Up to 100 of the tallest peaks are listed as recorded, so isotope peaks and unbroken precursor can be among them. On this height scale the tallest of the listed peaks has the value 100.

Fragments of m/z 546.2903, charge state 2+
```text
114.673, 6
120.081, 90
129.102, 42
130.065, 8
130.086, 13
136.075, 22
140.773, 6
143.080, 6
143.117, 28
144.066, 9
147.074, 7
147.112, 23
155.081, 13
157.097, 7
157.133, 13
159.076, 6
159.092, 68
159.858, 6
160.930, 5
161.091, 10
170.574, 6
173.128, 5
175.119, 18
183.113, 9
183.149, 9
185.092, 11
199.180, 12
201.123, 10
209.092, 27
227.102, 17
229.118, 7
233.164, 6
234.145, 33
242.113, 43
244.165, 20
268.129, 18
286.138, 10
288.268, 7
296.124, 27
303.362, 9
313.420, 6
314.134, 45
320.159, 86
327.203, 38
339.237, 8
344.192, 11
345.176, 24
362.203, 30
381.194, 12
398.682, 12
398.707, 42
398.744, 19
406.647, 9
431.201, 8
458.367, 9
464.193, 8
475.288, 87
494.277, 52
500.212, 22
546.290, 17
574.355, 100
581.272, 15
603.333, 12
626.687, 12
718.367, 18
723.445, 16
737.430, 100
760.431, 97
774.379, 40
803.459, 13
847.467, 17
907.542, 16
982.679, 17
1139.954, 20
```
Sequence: [Acetyl]-TTSWVLQSK
Est. probability: 0.99
PTMs: acetylation on the N-terminus
Formula: C49H78N12O16
Monoisotopic mass: 1090.5659 Da
Matched intensity: 38%
Bond coverage: 8 of 8
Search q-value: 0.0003
Precursor neutral mass: 1090.566 Da
Order taken from the database: none
Assignments:
147.112  y1+
234.145  y2+
362.203  y3+
475.288  y4+
574.355  y5+
760.431  y6+
847.467  y7+
144.066  b1+
129.102  y1-H2O+
130.086  y1-NH3+
344.192  y3-H2O+
345.176  y3-NH3+
227.102  b2-H2O+
314.134  b3-H2O+
500.212  b4-H2O+
546.290  precursor++
159.092  immonium W

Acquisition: Taxonomy: Schistosoma mansoni. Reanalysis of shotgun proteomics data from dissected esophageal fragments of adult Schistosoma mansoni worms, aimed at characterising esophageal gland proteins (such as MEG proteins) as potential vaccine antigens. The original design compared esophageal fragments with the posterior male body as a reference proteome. Recorded for this sample: material: esophageal fragment of adult worm; time: adult, 45 days after mouse infection. The proteins were cleaved with trypsin. Recorded on Q Exactive HF.